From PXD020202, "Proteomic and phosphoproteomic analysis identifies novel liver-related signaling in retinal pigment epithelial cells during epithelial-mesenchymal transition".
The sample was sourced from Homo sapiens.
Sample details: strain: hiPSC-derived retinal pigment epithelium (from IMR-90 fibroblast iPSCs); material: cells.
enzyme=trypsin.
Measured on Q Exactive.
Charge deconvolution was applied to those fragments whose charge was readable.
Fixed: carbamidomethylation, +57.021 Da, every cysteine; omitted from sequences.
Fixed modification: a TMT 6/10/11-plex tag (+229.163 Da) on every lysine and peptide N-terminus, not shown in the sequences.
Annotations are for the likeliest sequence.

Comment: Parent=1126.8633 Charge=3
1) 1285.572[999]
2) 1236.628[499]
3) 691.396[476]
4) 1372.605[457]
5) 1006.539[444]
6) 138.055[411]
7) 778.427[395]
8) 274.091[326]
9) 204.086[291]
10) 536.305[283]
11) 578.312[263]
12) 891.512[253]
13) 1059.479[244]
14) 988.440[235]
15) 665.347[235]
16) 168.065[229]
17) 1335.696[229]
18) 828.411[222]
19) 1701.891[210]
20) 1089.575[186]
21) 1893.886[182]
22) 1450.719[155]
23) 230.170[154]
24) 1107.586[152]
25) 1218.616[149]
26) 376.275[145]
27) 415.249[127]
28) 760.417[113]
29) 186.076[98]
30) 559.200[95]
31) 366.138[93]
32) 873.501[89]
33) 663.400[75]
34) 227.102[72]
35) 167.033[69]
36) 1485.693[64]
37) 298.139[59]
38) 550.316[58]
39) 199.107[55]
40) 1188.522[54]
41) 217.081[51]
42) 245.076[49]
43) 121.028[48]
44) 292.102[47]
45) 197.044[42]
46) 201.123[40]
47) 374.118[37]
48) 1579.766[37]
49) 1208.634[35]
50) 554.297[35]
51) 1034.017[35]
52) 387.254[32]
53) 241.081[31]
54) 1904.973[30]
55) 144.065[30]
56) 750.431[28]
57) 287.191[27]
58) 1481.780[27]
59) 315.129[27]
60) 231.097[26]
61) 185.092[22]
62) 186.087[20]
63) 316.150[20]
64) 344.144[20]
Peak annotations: 185.09: internal-SP, 186.09: internal-NA, 199.11: internal-PE-CO, 201.12: internal-LS, 217.08: internal-DT, 227.10: internal-PE, 230.17: tag ion, 231.10: internal-TE, 245.08: internal-DE, 287.19: b1, 298.14: internal-PEA, 315.13: internal-ENA, 316.15: internal-SLD, 344.14: internal-EVD, 374.12: internal-DEE, 376.28: y1, 387.25: a2, 415.25: b2, 536.31: y2, 550.32: a3, 578.31: b3, 663.40: a4, 665.35: y3, 691.40: b4, 750.43: a5, 760.42: b5-H2O, 778.43: b5, 828.41: y4, 873.50: b6-H2O, 891.51: b6, 988.44: y5, 1006.54: b7, 1059.48: y6, 1089.58: b8-H2O, 1107.59: b8, 1188.52: y7, 1208.63: a9, 1218.62: b9-H2O, 1236.63: b9, 1285.57: y8, 1335.70: b10, 1372.61: y9, 1450.72: b11, 1485.69: y10, 1579.77: b12, 1893.89: b15
Best match: GQYLSLDTEVDEENALSPEACYECK
Probability correct: 0.99
Modified residues: only the fixed ones; Monoisotopic mass: 3377.5685 Da; Matched intensity: 78%; Bond coverage: 22 of 24; Residues the ladder does not order: E13-A15